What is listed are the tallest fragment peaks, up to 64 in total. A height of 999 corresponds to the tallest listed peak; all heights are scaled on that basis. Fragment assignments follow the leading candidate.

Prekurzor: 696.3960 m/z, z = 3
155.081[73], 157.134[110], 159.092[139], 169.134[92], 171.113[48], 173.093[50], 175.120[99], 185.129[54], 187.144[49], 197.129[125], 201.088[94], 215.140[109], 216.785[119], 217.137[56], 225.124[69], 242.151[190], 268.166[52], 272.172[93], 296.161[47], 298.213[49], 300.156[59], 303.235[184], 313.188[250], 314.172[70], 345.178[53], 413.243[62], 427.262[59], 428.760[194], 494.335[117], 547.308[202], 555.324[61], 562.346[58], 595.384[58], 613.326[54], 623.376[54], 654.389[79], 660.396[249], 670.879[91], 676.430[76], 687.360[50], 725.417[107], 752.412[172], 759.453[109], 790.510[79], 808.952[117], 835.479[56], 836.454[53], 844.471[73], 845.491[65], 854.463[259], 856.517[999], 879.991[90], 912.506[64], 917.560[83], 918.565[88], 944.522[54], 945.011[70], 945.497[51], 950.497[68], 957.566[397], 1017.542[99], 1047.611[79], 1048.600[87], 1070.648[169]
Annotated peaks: 157.134: int(AL-CO) | 169.134: int(PV-CO) | 171.113: int(VA) | 173.093: y3-H2O^2+ | 185.129: int(AL) | 187.144: int(LT-CO) | 197.129: int(PV) | 201.088: int(AE) | 215.140: int(LT) | 225.124: b2-NH3 | 242.151: b2 | 296.161: b3-NH3 | 298.213: int(LK(+56.03)) | 300.156: int(EVA) | 313.188: b3 | 314.172: int(K(+56.03)E) | 345.178: y3-H2O | 413.243: int(ALEV) | 428.760: y7^2+ | 494.335: int(PVLK(+56.03)) | 547.308: y4 | 555.324: b5 | 623.376: int(PVLK(+56.03)E) | 654.389: b6 | 660.396: y5 | 725.417: b7 | 759.453: y6 | 836.454: b8-H2O | 854.463: b8 | 856.517: y7 | 957.566: y8 | 1017.542: b9 | 1070.648: y9
Peptide: GK(+56.03)ALEVAEYLTPVLK(+56.03)ESK
Reliability: 80%
Close rivals: GK(+56.03)ALEVAEYLTPVLKESK(+56.03) (10%)
Measured neutral mass: 2086.166 Da

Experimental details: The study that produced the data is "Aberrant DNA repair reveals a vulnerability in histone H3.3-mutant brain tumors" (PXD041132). The sample is from Homo sapiens. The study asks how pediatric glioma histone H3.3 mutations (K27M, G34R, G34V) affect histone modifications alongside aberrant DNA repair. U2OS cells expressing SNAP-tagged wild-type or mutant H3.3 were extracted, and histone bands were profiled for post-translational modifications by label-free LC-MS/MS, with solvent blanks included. Sample details: strain: U2OS; material: cells (histone gel bands from total extract). The sample was digested using trypsin. Precursors were fragmented using HCD; instrument: Q Exactive HF.